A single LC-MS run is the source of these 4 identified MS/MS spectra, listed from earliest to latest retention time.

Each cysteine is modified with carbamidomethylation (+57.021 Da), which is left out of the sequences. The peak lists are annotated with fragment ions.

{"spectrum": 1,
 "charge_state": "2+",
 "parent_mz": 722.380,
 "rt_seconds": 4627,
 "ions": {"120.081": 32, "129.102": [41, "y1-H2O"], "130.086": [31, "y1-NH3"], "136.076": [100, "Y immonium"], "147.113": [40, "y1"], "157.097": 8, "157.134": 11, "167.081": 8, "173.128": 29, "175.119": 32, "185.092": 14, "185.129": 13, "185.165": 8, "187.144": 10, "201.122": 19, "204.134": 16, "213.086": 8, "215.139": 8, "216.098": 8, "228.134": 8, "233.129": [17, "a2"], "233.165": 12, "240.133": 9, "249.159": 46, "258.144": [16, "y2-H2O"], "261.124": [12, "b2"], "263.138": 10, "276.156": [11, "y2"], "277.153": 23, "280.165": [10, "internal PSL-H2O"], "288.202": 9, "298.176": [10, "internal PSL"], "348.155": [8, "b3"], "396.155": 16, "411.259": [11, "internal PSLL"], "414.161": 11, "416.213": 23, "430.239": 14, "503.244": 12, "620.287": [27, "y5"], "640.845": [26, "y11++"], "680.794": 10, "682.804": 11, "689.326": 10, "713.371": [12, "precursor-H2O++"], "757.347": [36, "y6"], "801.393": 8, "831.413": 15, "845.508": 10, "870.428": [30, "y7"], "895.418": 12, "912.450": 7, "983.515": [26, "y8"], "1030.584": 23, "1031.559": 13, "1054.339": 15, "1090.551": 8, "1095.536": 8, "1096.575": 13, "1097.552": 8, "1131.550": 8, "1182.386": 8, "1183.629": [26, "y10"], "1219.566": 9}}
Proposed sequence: YPSLLLHSQEEK (confidence 0.90)
Mods: none
Chemical formula: C65H102N16O21
Bond coverage: 9 of 11
Protein: Ankyrin repeat and KH domain-containing protein 1 (ANKHD1, Q8IWZ3)
Precursor neutral mass: 1442.745 Da
Residues the ladder does not order: S8-E10

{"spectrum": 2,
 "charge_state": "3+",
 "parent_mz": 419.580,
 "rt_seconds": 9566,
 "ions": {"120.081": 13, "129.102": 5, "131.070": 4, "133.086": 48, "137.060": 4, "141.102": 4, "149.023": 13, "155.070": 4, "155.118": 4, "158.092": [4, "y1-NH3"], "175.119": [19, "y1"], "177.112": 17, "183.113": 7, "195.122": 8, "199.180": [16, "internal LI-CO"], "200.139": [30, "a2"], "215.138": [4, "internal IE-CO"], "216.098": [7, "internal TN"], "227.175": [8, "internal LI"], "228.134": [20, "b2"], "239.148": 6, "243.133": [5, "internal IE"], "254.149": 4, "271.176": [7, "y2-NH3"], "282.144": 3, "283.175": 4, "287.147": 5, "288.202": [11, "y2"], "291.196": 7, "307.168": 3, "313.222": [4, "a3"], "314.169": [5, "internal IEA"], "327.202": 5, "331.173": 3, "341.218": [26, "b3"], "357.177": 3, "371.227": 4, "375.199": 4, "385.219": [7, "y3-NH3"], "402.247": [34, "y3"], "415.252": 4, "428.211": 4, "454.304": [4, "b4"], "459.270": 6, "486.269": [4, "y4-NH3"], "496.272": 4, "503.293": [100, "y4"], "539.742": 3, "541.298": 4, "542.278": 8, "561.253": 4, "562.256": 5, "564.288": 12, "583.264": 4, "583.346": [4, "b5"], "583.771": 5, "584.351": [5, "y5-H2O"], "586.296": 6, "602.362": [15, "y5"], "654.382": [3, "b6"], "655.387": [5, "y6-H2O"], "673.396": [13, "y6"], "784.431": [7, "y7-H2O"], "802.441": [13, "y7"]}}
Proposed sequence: NLIIEAVTNLR with an M+1 precursor (confidence 0.90)
Mods: none
Chemical formula: C55H98N16O17
Bond coverage: 9 of 10
Protein: General transcription factor 3C polypeptide 1 (GTF3C1, Q12789)
Precursor neutral mass: 1255.718 Da (M+1 peak)
Residues the ladder does not order: N1-L2

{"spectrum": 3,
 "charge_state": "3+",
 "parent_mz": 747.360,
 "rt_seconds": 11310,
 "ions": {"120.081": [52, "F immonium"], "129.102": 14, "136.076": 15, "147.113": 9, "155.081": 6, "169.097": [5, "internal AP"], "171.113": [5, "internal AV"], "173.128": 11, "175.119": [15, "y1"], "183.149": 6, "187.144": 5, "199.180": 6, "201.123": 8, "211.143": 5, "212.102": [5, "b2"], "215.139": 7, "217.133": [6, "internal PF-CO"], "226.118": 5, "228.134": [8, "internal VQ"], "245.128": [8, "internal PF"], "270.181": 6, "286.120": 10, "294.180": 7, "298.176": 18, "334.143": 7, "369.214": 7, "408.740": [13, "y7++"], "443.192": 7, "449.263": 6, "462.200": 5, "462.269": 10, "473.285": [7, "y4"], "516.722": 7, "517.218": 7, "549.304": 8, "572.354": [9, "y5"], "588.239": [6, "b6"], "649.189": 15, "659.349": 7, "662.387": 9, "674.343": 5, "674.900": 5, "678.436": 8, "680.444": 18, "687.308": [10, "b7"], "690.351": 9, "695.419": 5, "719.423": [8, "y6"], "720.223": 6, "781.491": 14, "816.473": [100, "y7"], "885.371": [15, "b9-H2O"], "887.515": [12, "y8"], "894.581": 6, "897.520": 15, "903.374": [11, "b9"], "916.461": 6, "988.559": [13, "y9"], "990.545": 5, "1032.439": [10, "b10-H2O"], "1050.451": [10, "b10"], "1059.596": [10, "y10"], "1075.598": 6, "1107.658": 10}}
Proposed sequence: NPSAM[Oxidation]AVESFMATAPFVQIGR (confidence 0.99)
Mods: oxidation on M5
Chemical formula: C98H154N26O30S2
Bond coverage: 13 of 20
Protein: Transmembrane protein 43 (TMEM43, Q9BTV4)
Precursor neutral mass: 2239.058 Da
Residues the ladder does not order: N1-P2, S3-A6, E8-S9, Q18-G20

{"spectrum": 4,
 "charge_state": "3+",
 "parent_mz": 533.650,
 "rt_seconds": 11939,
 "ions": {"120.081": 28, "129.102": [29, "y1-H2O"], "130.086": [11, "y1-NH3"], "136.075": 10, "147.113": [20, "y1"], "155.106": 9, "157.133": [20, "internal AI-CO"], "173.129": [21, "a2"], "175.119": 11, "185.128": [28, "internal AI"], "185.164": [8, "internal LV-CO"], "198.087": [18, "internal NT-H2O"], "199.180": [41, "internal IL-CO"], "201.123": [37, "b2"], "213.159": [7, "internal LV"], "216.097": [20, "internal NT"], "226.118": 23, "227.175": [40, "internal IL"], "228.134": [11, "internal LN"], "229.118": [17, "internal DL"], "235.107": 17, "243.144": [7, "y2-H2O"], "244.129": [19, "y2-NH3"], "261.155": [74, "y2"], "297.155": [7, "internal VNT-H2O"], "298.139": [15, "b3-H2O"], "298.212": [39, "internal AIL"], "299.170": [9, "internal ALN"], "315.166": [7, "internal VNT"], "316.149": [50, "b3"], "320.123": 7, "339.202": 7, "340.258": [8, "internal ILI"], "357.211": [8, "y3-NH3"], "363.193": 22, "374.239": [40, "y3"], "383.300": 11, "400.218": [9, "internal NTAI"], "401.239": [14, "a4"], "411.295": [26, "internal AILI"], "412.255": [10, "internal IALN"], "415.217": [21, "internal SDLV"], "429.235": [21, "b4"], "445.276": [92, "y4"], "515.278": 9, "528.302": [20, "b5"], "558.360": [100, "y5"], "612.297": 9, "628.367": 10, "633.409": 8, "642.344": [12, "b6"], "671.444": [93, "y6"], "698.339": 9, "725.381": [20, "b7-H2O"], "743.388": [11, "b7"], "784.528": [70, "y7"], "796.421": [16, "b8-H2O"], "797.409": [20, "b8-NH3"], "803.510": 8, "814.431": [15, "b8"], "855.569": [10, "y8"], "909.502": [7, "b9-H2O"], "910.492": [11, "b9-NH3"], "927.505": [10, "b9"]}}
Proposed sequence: LSDLVNTAILIALNK with an M+1 precursor (confidence 0.90)
Mods: none
Chemical formula: C72H128N18O22
Bond coverage: 13 of 14
Protein: Nuclear pore complex protein Nup133 (NUP133, Q8WUM0)
Precursor neutral mass: 1597.928 Da (M+1 peak)
Residues the ladder does not order: L1-S2

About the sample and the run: In terms of species, the sample is from Homo sapiens. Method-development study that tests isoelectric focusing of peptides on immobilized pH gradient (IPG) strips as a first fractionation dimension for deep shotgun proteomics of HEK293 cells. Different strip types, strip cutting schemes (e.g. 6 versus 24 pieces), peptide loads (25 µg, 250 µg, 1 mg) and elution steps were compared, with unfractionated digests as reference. Recorded for this sample: run type: fraction series; strain: HEK293; material: cells; dose: 250 µg peptide; fraction: 04. Cleavage enzyme: trypsin. How were the ions fragmented? By HCD.